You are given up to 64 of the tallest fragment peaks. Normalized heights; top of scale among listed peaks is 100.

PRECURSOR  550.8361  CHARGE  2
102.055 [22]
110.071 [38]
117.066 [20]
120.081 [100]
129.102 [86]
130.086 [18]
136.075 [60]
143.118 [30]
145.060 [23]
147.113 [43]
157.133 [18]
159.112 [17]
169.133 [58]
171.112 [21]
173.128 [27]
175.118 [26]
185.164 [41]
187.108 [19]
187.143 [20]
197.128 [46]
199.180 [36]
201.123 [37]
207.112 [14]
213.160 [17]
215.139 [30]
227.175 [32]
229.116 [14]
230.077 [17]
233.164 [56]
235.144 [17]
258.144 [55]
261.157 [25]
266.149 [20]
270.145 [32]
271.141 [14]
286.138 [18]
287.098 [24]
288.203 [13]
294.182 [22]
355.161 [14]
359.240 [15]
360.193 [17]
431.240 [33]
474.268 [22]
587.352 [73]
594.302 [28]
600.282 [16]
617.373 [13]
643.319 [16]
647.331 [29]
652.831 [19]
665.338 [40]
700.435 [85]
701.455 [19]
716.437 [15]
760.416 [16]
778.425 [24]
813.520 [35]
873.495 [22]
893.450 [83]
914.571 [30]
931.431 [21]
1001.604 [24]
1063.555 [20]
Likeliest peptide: VSTLIIDAIR (0.99)
PTMs: none | Molecular formula: C49H89N13O15 | Error: -2.2 ppm | Explained intensity: 21% | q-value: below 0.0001 | Protein's organism: Bacteroides intestinalis | Stretches of unproven order: none
Assigned peaks:
159.112,a2
175.118,y1
187.108,b2
270.145,b3-H2O
288.203,y2
294.182,y5 2+
359.240,y3
474.268,y4
587.352,y5
700.435,y6
813.520,y7
914.571,y8
1001.604,y9
Probable second peptide in the scan: SGLVDNGIDLAYHFK [z=3] - b2 145.060, y1 147.113, b3 258.144, y3 431.240, y4 594.302, y5 665.338, y6 778.425, y7 893.450, y9 1063.555

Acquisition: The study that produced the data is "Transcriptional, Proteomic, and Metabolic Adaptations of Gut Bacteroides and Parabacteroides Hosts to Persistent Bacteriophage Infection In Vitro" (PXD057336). Enzyme used for proteolysis: trypsin. Mass spectrometer Orbitrap Exploris 480, fragmentation HCD.